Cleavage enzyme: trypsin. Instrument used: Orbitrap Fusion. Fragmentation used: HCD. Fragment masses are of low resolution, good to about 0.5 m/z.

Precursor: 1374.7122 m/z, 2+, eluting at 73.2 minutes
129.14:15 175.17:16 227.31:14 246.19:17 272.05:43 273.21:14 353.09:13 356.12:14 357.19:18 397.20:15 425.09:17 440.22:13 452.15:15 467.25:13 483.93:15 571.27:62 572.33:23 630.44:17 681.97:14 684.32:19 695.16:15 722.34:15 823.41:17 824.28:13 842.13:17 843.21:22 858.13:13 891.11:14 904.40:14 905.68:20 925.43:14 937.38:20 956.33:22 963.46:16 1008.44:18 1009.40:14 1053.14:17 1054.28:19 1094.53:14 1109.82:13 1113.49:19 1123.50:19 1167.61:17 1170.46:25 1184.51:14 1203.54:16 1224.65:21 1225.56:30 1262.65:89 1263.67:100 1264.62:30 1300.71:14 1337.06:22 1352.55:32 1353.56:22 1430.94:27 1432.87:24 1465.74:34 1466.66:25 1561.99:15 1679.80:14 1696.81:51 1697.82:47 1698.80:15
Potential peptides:
#1 LVGTVNAGEEVTLLQTDANTNYAQVK (90%)
Mods: none; Elemental formula: C118H194N32O43; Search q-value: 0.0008; Neutral mass: 2747.410 Da; Order not shown by the fragments: L1-V11, N19-T20, N21-Q24, V25-K26
Marked peaks: {"y2+": 246.19, "y6+": 722.34, "y8+": 937.38, "y9+": 1008.44, "y10+": 1123.50, "y11+": 1224.65, "y12+": 1352.55, "y13+": 1465.74, "y15+": 1679.80, "b12+": 1170.46, "y1-H2O+": 129.14, "y3-H2O+": 356.12, "y3-NH3+": 357.19, "b4-H2O+": 353.09, "b5-H2O+": 452.15, "b8-NH3+": 695.16, "a8+": 684.32, "y7+ or b9-H2O+": 823.41, "y9+ M+1": 1009.40, "y12+ M+1": 1353.56, "y13+ M+1": 1466.66}